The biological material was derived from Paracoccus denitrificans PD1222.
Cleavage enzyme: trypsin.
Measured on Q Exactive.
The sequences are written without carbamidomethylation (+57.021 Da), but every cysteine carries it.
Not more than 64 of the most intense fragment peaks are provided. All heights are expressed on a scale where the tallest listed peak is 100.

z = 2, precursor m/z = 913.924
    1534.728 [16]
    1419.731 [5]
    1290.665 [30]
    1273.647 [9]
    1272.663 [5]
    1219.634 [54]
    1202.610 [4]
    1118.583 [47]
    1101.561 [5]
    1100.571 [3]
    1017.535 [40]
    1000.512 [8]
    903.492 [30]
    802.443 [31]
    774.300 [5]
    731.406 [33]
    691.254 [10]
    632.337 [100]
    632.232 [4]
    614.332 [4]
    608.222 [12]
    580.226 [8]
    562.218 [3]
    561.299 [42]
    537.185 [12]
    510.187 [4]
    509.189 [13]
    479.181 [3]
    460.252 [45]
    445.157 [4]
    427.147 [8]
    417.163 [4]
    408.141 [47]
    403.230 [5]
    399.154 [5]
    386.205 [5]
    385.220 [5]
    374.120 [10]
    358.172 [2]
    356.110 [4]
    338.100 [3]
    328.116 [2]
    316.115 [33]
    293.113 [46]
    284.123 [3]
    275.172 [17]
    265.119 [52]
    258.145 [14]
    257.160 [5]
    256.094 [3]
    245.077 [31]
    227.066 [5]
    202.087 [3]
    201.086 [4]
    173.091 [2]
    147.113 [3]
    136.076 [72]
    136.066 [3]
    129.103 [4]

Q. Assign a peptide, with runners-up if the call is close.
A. YEDEATTNTAVATGQQK, high

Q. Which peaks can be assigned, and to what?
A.
129.103 y1-H2O
136.076 imm Y
147.113 y1
173.091 int AT
201.086 int EA
227.066 int ED-H2O
245.077 int ED
257.160 y2-H2O
258.145 y2-NH3
265.119 a2
275.172 y2
293.113 b2
316.115 int DEA
356.110 int EDE-H2O
358.172 int ATGQ
374.120 int EDE
385.220 y3-H2O
386.205 y3-NH3
403.230 y3
408.141 b3
417.163 int DEAT
445.157 int EDEA
460.252 y4
509.189 a4
537.185 b4
561.299 y5
580.226 a5
608.222 b5
614.332 y6-H2O
632.337 y6
691.254 b6-H2O
731.406 y7
802.443 y8
903.492 y9
1000.512 y10-NH3
1017.535 y10
1100.571 y11-H2O
1101.561 y11-NH3
1118.583 y11
1202.610 y12-NH3
1219.634 y12
1272.663 y13-H2O
1273.647 y13-NH3
1290.665 y13
1534.728 y15

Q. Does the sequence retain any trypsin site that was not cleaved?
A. No.

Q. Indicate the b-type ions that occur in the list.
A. b2, b3, b4 and b5.

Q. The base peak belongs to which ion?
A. The ion y6 gives the peak at m/z 632.337; it corresponds to the last 6 residues (ATGQQK), charge 1+.